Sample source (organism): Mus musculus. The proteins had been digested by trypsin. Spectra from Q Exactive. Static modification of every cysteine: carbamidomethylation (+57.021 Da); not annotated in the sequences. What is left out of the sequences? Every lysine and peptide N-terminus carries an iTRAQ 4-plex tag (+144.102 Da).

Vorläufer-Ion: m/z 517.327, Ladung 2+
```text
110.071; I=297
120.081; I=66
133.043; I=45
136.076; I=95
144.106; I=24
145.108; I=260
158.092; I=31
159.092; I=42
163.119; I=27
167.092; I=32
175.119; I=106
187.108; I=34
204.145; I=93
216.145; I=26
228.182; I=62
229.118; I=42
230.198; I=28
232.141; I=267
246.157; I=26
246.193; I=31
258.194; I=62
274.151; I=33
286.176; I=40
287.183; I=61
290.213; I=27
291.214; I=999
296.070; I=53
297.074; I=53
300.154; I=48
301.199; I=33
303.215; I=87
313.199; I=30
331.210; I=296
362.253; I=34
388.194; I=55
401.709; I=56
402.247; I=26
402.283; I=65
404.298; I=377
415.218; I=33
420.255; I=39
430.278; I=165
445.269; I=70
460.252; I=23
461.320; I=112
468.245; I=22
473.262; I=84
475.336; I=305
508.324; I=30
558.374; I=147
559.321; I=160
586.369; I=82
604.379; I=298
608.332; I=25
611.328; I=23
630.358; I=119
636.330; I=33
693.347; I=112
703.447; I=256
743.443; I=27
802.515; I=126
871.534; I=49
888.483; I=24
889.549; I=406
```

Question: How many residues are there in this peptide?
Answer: 7 residues.

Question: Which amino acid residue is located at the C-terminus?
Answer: Lysine (K).

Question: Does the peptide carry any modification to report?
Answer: No modifications to list.

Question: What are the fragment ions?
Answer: 291.21 (y1), 404.30 (y2), 475.34 (y3), 604.38 (y4), 703.45 (y5), 802.52 (y6), 232.14 (b1), 331.21 (b2), 430.28 (b3), 559.32 (b4), 630.36 (b5), 743.44 (b6), 586.37 (y4-H2O), 313.20 (b2-H2O), 204.15 (a1), 303.22 (a2), 402.28 (a3), 508.32 (parent-H2O²⁺), 229.12 (internal VE), 300.15 (internal VEA), 145.11 (cleaved tag)

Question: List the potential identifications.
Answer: {"SVVEALK": "firm, 99%"}

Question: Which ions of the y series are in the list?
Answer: y1, y2, y3, y4, y5 and y6.